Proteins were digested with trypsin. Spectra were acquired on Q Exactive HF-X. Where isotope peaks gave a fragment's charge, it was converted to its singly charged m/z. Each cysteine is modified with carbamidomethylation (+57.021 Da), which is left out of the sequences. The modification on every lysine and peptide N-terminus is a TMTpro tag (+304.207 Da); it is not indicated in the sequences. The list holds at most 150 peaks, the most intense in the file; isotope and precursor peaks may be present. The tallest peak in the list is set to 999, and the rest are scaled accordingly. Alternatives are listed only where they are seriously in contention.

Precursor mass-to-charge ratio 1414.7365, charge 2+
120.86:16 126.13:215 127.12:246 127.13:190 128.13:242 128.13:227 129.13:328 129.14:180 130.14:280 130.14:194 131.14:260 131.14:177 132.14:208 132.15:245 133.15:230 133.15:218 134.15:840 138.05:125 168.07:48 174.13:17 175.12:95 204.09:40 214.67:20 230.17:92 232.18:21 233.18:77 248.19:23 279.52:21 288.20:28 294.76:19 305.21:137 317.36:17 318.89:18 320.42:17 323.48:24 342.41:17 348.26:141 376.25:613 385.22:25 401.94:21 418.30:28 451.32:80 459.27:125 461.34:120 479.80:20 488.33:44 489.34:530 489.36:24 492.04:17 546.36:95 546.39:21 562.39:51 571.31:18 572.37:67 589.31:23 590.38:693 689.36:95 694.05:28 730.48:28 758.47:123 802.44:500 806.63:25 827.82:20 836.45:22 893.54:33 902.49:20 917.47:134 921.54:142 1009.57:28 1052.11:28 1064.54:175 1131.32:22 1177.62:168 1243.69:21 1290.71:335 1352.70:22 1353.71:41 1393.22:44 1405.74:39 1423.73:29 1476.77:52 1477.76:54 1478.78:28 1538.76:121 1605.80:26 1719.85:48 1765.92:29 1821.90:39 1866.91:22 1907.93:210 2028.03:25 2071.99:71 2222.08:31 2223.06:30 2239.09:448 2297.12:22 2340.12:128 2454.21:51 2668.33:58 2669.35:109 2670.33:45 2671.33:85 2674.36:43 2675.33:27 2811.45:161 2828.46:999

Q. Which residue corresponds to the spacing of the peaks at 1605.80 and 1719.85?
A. They sit 114.05 apart, and that matches asparagine (N) (residue mass 114.04).

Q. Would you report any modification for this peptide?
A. None to report.

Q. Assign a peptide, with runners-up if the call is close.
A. AITPAYSTNEADIIFDITEGNLR (confidence 0.99)

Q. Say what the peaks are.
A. reporter (126.13), reporter (127.12), reporter (127.13), reporter (128.13), reporter (128.13), reporter (129.13), reporter (129.14), reporter (130.14), reporter (130.14), reporter (131.14), reporter (131.14), reporter (132.14), reporter (132.15), reporter (133.15), reporter (133.15), reporter (134.15), y1 (175.12), y2 (288.20), whole tag (305.21), a1 (348.26), b1 (376.25), y3-NH3 (385.22), y4 (459.27), a2 (461.34), b2 (489.34), a3 (562.39), b3-H2O (572.37), b3 (590.38), y6 (689.36), a5 (730.48), b5 (758.47), y7 (802.44), a6 (893.54), y8 (917.47), b6 (921.54), y9 (1064.54), y10 (1177.62), y11 (1290.71), b10 (1352.70), y12 (1405.74), b11 (1423.73), y13 (1476.77), y13 isotope (1477.76), y13 2nd isotope (1478.78), b12 (1538.76), y14 (1605.80), y15 (1719.85), y17 (1907.93), y20 (2239.09), y21 (2340.12), p (2828.46)

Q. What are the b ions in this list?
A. b1, b2, b3, b5, b6, b10, b11 and b12.

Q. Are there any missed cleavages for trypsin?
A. None were missed.

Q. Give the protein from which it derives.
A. Fibulin-1-like (LOC103058950, A0A9F5IKQ9), residues 74 to 96.